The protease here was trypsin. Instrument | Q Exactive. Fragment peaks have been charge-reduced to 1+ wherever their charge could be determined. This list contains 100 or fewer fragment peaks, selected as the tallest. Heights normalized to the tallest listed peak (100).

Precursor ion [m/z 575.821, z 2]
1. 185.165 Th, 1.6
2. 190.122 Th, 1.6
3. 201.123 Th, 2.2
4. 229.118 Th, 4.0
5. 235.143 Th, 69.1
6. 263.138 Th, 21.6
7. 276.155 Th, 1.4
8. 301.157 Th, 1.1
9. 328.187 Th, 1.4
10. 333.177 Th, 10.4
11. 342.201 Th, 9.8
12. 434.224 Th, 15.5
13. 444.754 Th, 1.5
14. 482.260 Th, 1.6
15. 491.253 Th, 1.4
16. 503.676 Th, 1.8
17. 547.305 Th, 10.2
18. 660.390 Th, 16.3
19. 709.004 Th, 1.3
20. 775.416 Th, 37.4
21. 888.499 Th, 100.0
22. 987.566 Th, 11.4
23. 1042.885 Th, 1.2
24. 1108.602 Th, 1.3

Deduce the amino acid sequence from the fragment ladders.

Precursor record: m/z 575.821 | charge 2+ | neutral mass 1149.627 Da.

The y ladder begins at 19.018 (water plus a proton) and is read from the C-terminus:
y2 276.155: +257.137 = a gap consistent with E + K, or R + T
y3 333.177: +57.022 = G
y4 434.224: +101.047 = T
y5 547.305: +113.081 = L/I
y6 660.390: +113.085 = L/I
y7 775.416: +115.026 = D
y8 888.499: +113.083 = L/I
y9 987.566: +99.067 = V
Mass difference, last y ion to MH+: 163.07 = Y

b ladder, read from the N-terminal end, beginning with a proton (1.007):
b2 263.138: +262.131 = a gap consistent with V + Y
b4 491.253: +228.115 = a gap consistent with D + L/I, or E + V

Partial sequence: YVLDLLTG[257.137 Da]. L is written for L/I.

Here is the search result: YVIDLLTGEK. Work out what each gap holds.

257.137 Da is EK, whose residues add up to 257.138.
The peptide's calculated mass is 1149.628 Da.

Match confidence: confident
Ion assignments:
y2: 276.155
y3: 333.177
y4: 434.224
y5: 547.305
y6: 660.390
y7: 775.416
y8: 888.499
y8++: 444.754
y9: 987.566
b2: 263.138
b4: 491.253
a2: 235.143
internal-ID-CO: 201.123
internal-ID: 229.118
internal-VID: 328.187
internal-IDL: 342.201